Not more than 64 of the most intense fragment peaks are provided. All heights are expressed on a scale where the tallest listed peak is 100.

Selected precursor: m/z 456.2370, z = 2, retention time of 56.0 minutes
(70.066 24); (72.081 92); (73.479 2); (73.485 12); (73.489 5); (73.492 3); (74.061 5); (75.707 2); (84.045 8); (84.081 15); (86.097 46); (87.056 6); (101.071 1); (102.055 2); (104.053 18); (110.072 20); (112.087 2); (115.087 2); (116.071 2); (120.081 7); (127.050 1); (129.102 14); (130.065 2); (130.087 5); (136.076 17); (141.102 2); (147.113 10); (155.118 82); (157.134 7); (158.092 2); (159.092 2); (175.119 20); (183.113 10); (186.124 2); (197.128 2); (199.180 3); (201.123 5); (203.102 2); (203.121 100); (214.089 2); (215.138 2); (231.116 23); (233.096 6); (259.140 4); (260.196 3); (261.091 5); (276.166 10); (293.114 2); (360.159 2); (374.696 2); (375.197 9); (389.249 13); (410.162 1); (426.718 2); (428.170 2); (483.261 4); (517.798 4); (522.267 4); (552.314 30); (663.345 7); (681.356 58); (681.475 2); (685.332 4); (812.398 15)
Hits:
1) VMEYITR (confidence 99%)
PTMs: none
Chemical formula: C40H66N10O12S
Calculated monoisotopic mass: 910.4582 Da
Mass error: +1.3 ppm
Backbone bonds with an ion: 6 of 6
Precursor neutral mass: 910.459 Da
Assigned peaks:
  72.081 imm V
  74.061 imm T
  84.045 imm E-H2O
  86.097 imm L/I
  102.055 imm E
  104.053 imm M
  112.087 imm R-NH3
  136.076 imm Y
  158.092 y1-NH3
  175.119 y1
  197.128 int(IT-H2O)
  203.121 a2
  215.138 int(IT)
  231.116 b2
  233.096 int(ME-CO)
  259.140 y2-NH3
  261.091 int(ME)
  276.166 y2
  293.114 int(EY)
  360.159 b3
  389.249 y3
  552.314 y4
  663.345 y5-H2O
  681.356 y5
  812.398 y6

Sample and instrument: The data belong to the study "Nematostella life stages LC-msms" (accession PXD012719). The sample was obtained from Nematostella vectensis. Enzymatic digestion was performed using trypsin. Spectra from Q Exactive, fragmentation method HCD.